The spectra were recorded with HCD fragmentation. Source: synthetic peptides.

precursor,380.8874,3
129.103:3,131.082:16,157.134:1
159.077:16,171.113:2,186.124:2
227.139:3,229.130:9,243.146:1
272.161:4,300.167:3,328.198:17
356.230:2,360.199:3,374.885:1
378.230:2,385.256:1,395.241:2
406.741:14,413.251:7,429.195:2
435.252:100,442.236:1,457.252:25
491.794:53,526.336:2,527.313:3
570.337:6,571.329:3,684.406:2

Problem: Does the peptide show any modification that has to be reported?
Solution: No modification to report.

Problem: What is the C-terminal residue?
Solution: Arginine, R.

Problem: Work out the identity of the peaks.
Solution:
131.082: a2
159.077: b2
171.113: int LG
186.124: int GK
229.130: y5++
243.146: int GGK
272.161: b3
300.167: int GGGK
328.198: y11+++
356.230: int GGKL
360.199: y4
374.885: precursor-H2O+++
378.230: y8++
406.741: y9++
435.252: y10++
457.252: y5
491.794: y11++
527.313: y12++
570.337: y6
684.406: b8

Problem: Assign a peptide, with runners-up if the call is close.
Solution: SALGGGKLPGGAR (prob. 0.99)